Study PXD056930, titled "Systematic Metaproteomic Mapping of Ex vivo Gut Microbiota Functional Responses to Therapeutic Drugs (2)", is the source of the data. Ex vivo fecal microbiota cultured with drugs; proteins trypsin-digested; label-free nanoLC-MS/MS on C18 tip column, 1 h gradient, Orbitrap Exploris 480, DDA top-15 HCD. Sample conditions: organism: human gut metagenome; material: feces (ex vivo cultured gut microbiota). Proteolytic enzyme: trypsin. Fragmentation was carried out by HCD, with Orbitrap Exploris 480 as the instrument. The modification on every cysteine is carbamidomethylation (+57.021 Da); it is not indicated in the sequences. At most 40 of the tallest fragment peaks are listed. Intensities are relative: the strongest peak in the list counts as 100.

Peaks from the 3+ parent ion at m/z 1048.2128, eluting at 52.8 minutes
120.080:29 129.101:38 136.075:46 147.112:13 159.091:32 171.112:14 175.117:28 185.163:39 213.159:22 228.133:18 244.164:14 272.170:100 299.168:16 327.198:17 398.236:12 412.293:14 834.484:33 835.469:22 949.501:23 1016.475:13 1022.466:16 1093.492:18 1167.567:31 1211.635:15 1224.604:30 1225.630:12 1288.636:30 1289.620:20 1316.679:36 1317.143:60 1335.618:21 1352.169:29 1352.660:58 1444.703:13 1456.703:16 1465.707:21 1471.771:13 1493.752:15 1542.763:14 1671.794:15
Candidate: VLGGLAGGAIGGLAGDAVGGSGTTYVDGVQLVYR, carrying a sodium ion in place of a proton (+21.982 Da) at an undetermined site
ID confidence: 40%
Neutral mass: 3141.617 Da
Marked peaks:
175.117  y1 +R
834.484  y7
949.501  y8 +D
1211.635  y10 +YV
1671.794  y16
1167.567  y24++
1352.169  y29++
1465.707  y32++ +GGL
213.159  b2 +VL
327.198  b4 +GG
1471.771  b18
1456.703  y32-H2O++
185.163  a2
228.133  internal LGG
299.168  internal GGLA
398.236  internal GVQL
136.075  Imm-Y
1352.660  y29++ iso1